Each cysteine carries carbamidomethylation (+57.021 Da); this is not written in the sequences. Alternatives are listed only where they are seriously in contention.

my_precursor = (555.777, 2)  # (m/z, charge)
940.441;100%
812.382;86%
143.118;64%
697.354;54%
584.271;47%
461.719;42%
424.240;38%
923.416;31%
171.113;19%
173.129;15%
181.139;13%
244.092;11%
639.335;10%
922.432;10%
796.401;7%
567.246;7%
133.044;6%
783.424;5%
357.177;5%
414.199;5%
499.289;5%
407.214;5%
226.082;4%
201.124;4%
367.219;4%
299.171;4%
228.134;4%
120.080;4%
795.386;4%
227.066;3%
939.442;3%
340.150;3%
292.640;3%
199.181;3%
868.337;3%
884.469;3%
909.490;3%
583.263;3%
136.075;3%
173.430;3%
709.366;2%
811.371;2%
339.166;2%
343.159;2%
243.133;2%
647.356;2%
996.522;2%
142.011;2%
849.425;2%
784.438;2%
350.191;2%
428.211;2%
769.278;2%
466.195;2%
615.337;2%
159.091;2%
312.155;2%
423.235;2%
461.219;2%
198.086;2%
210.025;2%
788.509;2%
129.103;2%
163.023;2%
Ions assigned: y(1) +R(+6.02) = 181.139 | y(2) +W = 367.219 | y(3) +G = 424.240 | y(4) +C = 584.271 | y(4) 2+ = 292.640 | y(5) +L = 697.354 | y(6) +D = 812.382 | y(7) +Q = 940.441 | b(2) +AV = 171.113 | b(3) +Q = 299.171 | b(4) +D = 414.199 | y(2)-NH3 = 350.191 | y(3)-NH3 = 407.214 | y(4)-NH3 = 567.246 | y(7)-H2O = 922.432 | y(7)-NH3 = 923.416 | y(7)-H2O 2+ = 461.719 | a(2) = 143.118 | internal-VQ = 228.134 | internal-QD = 244.092 | internal-VQD = 343.159 | internal-QDL = 357.177 | imm. C(cam) = 133.044 | imm. W = 159.091
Candidate: AVQDLCGWR(+6.02)
ID confidence: secure
Alternatives: none
PTMs: a heavy SILAC label on R9
Elemental formula: C41[13C]6H73N15O14S
Monoisotopic mass: 1109.5383 Da
Explained intensity: 81%
Cleavages seen: 7 of 8
Order taken from the database: A1-V2

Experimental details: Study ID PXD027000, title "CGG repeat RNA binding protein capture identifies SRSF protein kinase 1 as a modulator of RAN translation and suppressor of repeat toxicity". This one is from Homo sapiens. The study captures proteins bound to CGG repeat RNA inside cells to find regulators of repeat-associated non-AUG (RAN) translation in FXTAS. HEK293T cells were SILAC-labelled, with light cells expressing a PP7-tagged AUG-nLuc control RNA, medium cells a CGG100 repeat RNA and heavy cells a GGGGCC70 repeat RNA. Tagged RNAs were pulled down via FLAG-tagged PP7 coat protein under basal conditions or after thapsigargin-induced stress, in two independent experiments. Sample details: strain: HEK293T; material: cells; extract: FLAG pull-down of PP7-tagged RNA. For digestion, trypsin was used. Setup: Orbitrap Fusion, HCD.